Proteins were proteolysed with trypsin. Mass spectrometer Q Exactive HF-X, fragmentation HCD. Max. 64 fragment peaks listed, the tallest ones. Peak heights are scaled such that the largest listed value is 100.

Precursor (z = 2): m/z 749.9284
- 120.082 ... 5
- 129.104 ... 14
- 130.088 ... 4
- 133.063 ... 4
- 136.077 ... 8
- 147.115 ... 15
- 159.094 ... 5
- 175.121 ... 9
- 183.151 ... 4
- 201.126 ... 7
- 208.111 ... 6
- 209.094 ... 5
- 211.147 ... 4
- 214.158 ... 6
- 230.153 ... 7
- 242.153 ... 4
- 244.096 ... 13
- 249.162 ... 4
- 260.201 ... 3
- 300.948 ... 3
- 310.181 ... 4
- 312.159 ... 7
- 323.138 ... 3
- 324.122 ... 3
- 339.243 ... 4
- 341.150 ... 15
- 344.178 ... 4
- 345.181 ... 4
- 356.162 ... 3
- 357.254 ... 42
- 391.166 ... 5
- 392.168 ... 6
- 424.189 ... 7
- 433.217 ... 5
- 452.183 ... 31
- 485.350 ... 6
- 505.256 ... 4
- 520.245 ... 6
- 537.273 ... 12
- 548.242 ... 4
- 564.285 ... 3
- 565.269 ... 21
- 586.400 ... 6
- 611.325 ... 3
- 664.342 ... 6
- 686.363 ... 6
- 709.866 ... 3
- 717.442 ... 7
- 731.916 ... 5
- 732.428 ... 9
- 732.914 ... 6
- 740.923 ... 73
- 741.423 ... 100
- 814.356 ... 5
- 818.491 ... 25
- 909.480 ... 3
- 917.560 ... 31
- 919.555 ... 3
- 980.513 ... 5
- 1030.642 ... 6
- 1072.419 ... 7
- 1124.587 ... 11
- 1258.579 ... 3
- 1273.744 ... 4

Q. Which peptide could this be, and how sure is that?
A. QPDQIVTMTKPLK
How sure: 0.99
Other contenders: none found

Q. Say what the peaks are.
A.
| m/z | ion |
|---|---|
| 129.104 | y1-H2O |
| 130.088 | y1-NH3 |
| 147.115 | y1 |
| 183.151 | PL-CO internal |
| 201.126 | VT internal |
| 208.111 | b2-H2O |
| 209.094 | b2-NH3 |
| 211.147 | PL internal |
| 214.158 | QI-CO internal |
| 230.153 | TK internal |
| 242.153 | QI internal |
| 244.096 | DQ internal |
| 260.201 | y2 |
| 323.138 | b3-H2O |
| 324.122 | b3-NH3 |
| 339.243 | y3-H2O |
| 341.150 | b3 |
| 357.254 | y3 |
| 433.217 | VTMT internal |
| 452.183 | b4-NH3 |
| 485.350 | y4 |
| 564.285 | b5-H2O |
| 565.269 | b5-NH3 |
| 586.400 | y5 |
| 611.325 | b11-H2O^2 |
| 664.342 | b6-NH3 |
| 717.442 | y6 |
| 740.923 | parent-H2O^2 |
| 741.423 | parent-H2O^2 13C |
| 818.491 | y7 |
| 917.560 | y8 |
| 1030.642 | y9 |
| 1124.587 | b10-H2O |
| 1273.744 | y11 |

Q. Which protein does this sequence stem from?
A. PhnD/SsuA/transferrin family substrate-binding protein (C122C_0268, A0A9Q3SWY1, Leuconostoc gasicomitatum), residues 50 to 62.